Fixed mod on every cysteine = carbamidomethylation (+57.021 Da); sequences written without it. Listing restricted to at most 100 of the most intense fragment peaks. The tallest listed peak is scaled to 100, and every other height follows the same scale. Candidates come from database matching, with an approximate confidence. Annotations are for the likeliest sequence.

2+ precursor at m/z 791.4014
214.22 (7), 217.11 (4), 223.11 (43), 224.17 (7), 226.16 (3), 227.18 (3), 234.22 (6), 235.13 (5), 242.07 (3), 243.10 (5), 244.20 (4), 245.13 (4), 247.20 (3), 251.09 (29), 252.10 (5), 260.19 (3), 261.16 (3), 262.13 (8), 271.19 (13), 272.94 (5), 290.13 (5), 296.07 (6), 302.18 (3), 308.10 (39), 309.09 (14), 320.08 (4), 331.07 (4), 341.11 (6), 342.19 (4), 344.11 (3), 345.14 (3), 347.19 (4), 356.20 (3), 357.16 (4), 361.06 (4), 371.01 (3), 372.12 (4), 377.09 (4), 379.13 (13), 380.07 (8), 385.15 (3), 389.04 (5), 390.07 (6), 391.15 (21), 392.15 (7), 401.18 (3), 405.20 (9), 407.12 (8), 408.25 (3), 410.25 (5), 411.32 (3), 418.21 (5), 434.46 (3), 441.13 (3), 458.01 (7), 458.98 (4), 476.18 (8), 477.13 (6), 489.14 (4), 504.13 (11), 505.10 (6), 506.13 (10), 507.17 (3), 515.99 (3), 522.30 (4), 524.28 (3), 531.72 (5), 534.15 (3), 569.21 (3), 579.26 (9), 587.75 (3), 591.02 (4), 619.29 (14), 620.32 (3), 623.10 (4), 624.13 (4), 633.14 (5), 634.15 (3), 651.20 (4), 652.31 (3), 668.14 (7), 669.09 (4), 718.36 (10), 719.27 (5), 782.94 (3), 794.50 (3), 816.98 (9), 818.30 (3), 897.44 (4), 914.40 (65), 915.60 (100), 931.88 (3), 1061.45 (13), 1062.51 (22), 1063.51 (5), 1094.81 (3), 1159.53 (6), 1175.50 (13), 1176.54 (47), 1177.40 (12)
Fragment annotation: 391.15 (y3 +TDR); 506.13 (y4 +D); 619.29 (y5 +L); 718.36 (y6 +V); 914.40 (y8 +PV); 1061.45 (y9 +F); 1175.50 (y10 +N); 251.09 (b2 +SY); 308.10 (b3 +G); 407.12 (b4 +V); 668.14 (b6 +NF); 489.14 (y4-NH3); 897.44 (y8-NH3); 579.26 (y10-H2O++); 389.04 (b4-H2O); 504.13 (b5-NH3); 651.20 (b6-NH3); 223.11 (a2); 379.13 (a4); 392.15 (y3 iso1); 507.17 (y4 iso1); 620.32 (y5 iso1); 669.09 (b6 iso1); 719.27 (y6 iso1)
Ranking:
* SYGVNFPVVLDTDR - confident, 99%
Error: +3.0 ppm
Bonds covered: 9 of 13
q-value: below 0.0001

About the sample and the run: Organism: Bacillus subtilis subsp. subtilis NCIB 3610 = ATCC 6051 = DSM 10. Peptides were produced with trypsin as the protease. Fragmented using HCD. Fragment masses are of low resolution, good to about 0.5 m/z.